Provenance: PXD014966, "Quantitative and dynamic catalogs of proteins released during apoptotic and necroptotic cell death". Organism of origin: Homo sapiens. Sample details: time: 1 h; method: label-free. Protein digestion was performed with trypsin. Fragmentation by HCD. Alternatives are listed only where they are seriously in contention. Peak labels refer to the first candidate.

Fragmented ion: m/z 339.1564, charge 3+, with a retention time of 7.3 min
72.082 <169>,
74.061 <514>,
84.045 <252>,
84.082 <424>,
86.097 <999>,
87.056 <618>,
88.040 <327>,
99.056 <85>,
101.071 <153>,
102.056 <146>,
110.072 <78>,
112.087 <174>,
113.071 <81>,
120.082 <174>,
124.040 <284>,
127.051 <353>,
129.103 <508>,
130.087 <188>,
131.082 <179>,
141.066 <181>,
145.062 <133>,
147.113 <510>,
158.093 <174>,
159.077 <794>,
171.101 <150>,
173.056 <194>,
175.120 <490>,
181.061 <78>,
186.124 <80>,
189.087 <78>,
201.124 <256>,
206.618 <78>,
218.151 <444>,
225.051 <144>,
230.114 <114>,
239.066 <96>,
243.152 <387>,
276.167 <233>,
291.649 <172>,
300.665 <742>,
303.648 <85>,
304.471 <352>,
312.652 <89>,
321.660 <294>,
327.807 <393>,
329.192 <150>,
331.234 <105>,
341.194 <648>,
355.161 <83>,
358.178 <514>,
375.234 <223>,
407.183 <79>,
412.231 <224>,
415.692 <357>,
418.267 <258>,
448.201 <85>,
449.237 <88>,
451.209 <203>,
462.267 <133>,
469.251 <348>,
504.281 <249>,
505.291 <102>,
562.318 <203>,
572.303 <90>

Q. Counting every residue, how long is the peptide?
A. Length: 9 residues.

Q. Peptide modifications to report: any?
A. The answer is no.

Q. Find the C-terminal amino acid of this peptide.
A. Residue: arginine (R).

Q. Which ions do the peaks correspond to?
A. a1 87.056 | imm. D 88.040 | imm. R-NH3 112.087 | a2 158.093 | y1 175.120 | y4++ 243.152 | y5++ 300.665 | y3 329.192 | y6++ 358.178 | y7-NH3++ 407.183 | y7++ 415.692 | y8++ 451.209

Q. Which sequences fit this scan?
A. NADDDRGPR
Confidence: 99%

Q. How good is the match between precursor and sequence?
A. The computed m/z is 339.1566; the error is therefore -0.5 ppm.

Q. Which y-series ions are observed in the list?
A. y1, y3, y4, y5, y6, y7 and y8.

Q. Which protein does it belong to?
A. Eukaryotic translation initiation factor 3 subunit A (EIF3A, Q14152), residues 1062 to 1070.